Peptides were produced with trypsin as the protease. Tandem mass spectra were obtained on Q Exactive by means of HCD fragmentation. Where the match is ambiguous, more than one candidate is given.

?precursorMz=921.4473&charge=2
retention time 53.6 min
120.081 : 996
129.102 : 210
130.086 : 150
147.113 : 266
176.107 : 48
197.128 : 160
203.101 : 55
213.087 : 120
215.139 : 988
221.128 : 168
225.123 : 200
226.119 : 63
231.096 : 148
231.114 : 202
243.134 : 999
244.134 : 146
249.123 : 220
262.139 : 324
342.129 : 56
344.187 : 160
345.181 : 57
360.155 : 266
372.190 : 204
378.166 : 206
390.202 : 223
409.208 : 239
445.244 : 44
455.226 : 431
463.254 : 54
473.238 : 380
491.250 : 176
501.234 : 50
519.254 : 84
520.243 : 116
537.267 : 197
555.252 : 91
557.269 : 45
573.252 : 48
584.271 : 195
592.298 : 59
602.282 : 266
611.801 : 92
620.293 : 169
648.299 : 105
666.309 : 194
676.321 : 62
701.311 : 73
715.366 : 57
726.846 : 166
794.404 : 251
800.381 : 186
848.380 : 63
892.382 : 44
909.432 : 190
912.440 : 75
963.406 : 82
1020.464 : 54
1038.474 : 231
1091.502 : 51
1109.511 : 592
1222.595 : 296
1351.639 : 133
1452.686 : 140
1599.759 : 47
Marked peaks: imm(F) = 120.081, y1-H2O+ = 129.102, y1-NH3+ = 130.086, y1+ = 147.113, internal-TE-CO = 203.101, internal-TE-H2O = 213.087, a2+ = 215.139, internal-FT-CO = 221.128, b2-H2O+ = 225.123, internal-TE = 231.096, internal-FT-H2O = 231.114, b2+ = 243.134, internal-FT = 249.123, y2+ = 262.139, internal-FTE-H2O = 360.155, b3-H2O+ = 372.190, internal-FTE = 378.166, b3+ = 390.202, y3+ = 409.208, a4+ = 463.254, b4-H2O+ = 473.238, b4+ = 491.250, internal-DKEQ = 501.234, y4-H2O+ = 519.254, y4-NH3+ = 520.243, y4+ = 537.267, a5+ = 592.298, b5-H2O+ = 602.282, y10++ = 611.801, b5+ = 620.293, y5-H2O+ = 648.299, y5+ = 666.309, y11++ = 676.321, b6-H2O+ = 715.366, y12++ = 726.846, y6+ = 794.404, y13++ = 800.381, y7+ = 909.432, prec-H2O++ = 912.440, y8-H2O+ = 1020.464, y8+ = 1038.474, y9-H2O+ = 1091.502, y9+ = 1109.511, y10+ = 1222.595, y11+ = 1351.639, y12+ = 1452.686, y13+ = 1599.759
Best match: ELFTEIAEDKEQFDK - confident, 99%
Mods: none; Molecular formula: C82H124N18O30; Calculated monoisotopic mass: 1840.8731 Da; Cleavage: one end was not made by the enzyme; Order not shown by the fragments: E1-L2